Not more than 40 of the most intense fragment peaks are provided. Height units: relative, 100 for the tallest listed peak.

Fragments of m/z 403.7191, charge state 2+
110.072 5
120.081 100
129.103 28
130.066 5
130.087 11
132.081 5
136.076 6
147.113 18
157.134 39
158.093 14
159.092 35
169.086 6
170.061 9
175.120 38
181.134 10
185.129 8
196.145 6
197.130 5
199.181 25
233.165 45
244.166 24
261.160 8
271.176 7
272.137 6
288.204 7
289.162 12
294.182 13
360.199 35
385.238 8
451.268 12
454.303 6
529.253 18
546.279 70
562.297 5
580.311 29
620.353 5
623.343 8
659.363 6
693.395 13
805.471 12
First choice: FLWAGGR [very high, 99%]
Calculated monoisotopic mass: 805.4235 Da
Precursor error: +0.2 ppm
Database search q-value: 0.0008
Observed mass: 805.424 Da
Peptide ends: one end was not made by the enzyme
Stretches of unproven order: none
Peak labels:
110.072 5 none
120.081 100 F immonium
129.103 28 none
130.066 5 none
130.087 11 none
132.081 5 none
136.076 6 none
147.113 18 none
157.134 39 none
158.093 14 y1-NH3+
159.092 35 W immonium
169.086 6 none
170.061 9 none
175.120 38 y1+
181.134 10 none
185.129 8 none
196.145 6 none
197.130 5 none
199.181 25 none
233.165 45 a2+
244.166 24 none
261.160 8 b2+
271.176 7 none
272.137 6 y3-NH3+
288.204 7 none
289.162 12 y3+
294.182 13 none
360.199 35 y4+
385.238 8 none
451.268 12 none
454.303 6 none
529.253 18 y5-NH3+
546.279 70 y5+
562.297 5 none
580.311 29 none
620.353 5 none
623.343 8 none
659.363 6 y6+
693.395 13 none
805.471 12 none

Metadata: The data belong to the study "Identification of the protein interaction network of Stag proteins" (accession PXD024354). Sample species: Homo sapiens. Sample details: strain: HCT116 RAD21-mAID-mClover OsTIR1; material: chromatin-bound protein immunoprecipitate. Proteins were subjected to digestion with trypsin. Instrument | Q Exactive. These are deconvoluted peaks, so an ion of higher charge, the precursor included, can appear at its 1+ m/z.